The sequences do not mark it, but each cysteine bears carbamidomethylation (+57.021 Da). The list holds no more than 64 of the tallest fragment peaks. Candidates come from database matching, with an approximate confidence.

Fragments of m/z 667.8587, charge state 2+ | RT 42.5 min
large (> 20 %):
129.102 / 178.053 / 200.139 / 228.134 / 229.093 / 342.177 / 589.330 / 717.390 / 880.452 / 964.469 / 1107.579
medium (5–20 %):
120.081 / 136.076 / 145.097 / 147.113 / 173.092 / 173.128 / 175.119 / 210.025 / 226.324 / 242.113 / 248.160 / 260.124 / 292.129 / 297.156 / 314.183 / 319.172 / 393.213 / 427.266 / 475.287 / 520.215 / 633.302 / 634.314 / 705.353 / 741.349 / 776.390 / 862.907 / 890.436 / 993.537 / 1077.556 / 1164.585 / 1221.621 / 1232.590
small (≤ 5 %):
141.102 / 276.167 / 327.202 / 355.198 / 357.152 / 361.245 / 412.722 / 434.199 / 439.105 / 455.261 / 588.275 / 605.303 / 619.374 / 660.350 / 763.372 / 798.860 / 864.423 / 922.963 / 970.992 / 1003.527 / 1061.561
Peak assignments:
m/z 147.113: y1 +K
m/z 248.160: y2 +T
m/z 361.245: y3 +L
m/z 475.287: y4 +N
m/z 589.330: y5 +N
m/z 717.390: y6 +Q
m/z 880.452: y7 +Y
m/z 993.537: y8 +I
m/z 1107.579: y9 +N
m/z 1221.621: y10 +N
m/z 228.134: b2 +LN
m/z 342.177: b3 +N
m/z 455.261: b4 +I
m/z 129.102: y1-18
m/z 200.139: a2
m/z 314.183: a3
m/z 427.266: a4
m/z 229.093: internal NN
m/z 292.129: internal YQ
m/z 357.152: internal QNN
m/z 520.215: internal YQNN
m/z 136.076: Y immonium
Leading candidate: LNNIYQNNLTK
Confidence: 0.99
Alternatives: -
Modifications: none
Monoisotopic mass: 1333.6990 Da
Precursor mass error: +2.9 ppm
Intensity explained: 56%
Backbone bonds with an ion: 10 of 10
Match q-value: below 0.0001
Protein: Glutathione reductase (Gsr, P70619)
Protein positions: 52-62
Stretches of unproven order: none
Probable co-eluting peptide: TASLTSAASIDGSR (2+), giving b2 173.092, y1 175.119, b3 260.124, y3 319.172, y4 434.199, y6 634.314, y7 705.353, y8 776.390, y10 964.469, y11 1077.556, y12 1164.585

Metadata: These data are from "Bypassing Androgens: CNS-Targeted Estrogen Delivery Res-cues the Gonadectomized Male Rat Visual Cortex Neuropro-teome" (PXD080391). The sample comes from Rattus norvegicus. Recorded for this sample: strain: Brown Norway; material: visual cortex; treatment: orchiectomy. Enzymatic digestion was performed using trypsin. The experiment used Orbitrap Exploris 480 as its mass spectrometer.